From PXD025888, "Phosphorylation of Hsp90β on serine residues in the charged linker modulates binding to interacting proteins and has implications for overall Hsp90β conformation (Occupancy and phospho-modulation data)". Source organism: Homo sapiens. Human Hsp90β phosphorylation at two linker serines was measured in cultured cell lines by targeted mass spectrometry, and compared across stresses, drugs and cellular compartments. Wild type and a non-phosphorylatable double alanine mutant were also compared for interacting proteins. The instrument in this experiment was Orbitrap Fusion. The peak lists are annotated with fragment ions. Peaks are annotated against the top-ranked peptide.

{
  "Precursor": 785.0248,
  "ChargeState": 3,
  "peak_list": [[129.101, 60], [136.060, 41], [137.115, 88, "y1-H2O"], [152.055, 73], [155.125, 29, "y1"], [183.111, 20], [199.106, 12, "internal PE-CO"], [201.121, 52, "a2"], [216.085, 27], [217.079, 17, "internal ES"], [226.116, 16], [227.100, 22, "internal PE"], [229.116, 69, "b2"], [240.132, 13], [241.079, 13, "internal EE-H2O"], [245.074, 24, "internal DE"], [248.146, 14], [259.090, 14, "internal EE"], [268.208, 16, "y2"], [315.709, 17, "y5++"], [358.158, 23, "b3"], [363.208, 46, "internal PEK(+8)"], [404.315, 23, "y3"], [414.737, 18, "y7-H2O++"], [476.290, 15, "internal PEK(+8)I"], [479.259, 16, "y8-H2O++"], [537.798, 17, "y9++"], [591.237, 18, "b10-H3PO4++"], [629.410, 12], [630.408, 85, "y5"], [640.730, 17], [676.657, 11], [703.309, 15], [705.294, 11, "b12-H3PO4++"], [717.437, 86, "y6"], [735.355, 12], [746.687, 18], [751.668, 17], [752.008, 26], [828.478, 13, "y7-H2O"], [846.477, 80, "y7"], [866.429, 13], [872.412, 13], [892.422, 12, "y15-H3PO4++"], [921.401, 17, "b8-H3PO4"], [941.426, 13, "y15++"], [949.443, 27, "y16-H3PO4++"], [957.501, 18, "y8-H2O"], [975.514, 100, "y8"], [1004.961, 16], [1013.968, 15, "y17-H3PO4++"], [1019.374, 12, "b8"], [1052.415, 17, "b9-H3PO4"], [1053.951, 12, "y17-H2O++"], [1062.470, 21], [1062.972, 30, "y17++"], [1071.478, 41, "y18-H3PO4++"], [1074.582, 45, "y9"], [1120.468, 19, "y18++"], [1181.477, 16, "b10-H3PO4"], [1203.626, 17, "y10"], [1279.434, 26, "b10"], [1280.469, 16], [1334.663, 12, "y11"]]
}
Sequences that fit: {"IDENS(ph)DK(+8)EMEVEESPEK(+8)IK(+8)": 0.99}
Modified residues: phosphorylation on S5, a heavy SILAC label on K7, a heavy SILAC label on K17 and a heavy SILAC label on K19 | Chemical formula: C75[13C]18H154N17[15N]6O42PS | Mass error: +0.8 ppm | Intensity explained: 73% | Protein's organism: Homo sapiens | Observed mass: 2352.053 Da